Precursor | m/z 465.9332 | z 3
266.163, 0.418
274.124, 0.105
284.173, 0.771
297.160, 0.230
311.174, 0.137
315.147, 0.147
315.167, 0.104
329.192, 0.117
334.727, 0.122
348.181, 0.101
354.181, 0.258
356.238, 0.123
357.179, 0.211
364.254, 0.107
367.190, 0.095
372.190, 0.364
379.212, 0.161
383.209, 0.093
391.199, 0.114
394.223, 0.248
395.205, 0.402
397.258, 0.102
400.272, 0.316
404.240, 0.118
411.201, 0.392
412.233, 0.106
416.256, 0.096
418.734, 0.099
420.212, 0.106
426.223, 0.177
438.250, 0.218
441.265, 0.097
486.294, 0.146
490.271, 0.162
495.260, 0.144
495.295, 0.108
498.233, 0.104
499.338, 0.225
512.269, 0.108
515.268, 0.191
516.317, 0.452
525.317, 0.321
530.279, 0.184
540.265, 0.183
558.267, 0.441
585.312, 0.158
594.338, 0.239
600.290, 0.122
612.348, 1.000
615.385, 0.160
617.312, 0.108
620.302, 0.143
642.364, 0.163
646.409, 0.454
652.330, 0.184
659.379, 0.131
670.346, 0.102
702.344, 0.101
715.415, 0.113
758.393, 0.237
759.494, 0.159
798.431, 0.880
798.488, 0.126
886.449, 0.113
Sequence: IIGADKWSLQHK (prob. 0.99)
Elemental formula: C64H102N18O17
Calculated mass: 1394.7670 Da
Precursor error: +7.7 ppm
Matched intensity: 39%
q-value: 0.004
Measured neutral mass: 1394.778 Da
Order taken from the database: G3-K6, H11-K12
Assignments: y2-H2O at 266.163; y2 at 284.173; internal-ADK at 315.167; internal-IGAD at 357.179; internal-GADK at 372.190; internal-LQH at 379.212; y3-H2O at 394.223; y3-NH3 at 395.205; y3 at 412.233; y4 at 525.317; y10(2+) at 585.312; y5-H2O at 594.338; y5 at 612.348; y6 at 798.431

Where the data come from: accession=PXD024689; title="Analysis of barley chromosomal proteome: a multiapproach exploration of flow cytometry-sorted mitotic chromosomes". The sample was sourced from Hordeum vulgare. The study characterises the proteome of barley mitotic metaphase chromosomes purified by flow cytometric sorting, testing several nuclease-assisted protein extraction and peptide fractionation protocols. Enrichment of chromosomal proteins was assessed against the original root-tip homogenate and the chromosome-depleted fraction. Formaldehyde-fixed flow-sorted chromosomes were decrosslinked by heat, DNA digested by nuclease, proteins digested with trypsin in-gel or in-solution, peptides fractionated by SCX or reversed-phase microgradient, then nanoLC-MS/MS on a maXis UHR-Q-TOF, top-5 data-dependent CID. Conditions of this sample: strain: Morex. Proteins were cut into peptides with trypsin. The instrument used was maXis.